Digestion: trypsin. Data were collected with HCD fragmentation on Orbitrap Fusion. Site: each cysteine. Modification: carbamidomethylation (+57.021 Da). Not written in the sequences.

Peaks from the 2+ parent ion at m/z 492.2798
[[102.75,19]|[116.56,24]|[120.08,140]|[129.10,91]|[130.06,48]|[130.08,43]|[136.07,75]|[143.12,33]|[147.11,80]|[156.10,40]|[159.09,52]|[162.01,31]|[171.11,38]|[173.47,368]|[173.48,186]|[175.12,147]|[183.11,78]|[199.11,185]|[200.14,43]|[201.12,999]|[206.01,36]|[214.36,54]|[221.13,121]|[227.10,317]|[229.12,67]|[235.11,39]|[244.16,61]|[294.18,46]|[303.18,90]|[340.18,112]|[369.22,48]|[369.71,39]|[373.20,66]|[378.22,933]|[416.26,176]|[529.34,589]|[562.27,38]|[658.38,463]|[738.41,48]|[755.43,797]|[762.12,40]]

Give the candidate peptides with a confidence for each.
- DLPELLQR (0.99)

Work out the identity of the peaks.
201.12,a2
378.22,y6++
755.43,y6
529.34,y4
658.38,y5
227.10,int(PE)
199.11,int(PE-CO)
416.26,y3
175.12,y1
340.18,int(LPE)
303.18,y2
229.12,b2
738.41,y6-NH3
369.22,y6-H2O++
369.71,y6-NH3++

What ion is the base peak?
The peak at m/z 201.12 is assigned to a2, which represents the first 2 residues (DL), charge 1+, minus CO.

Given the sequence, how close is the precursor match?
The calculated m/z equals 492.2796; accordingly, the error equals +0.3 ppm.

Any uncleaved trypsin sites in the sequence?
Zero.

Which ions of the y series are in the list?
y1, y2, y3, y4, y5 and y6.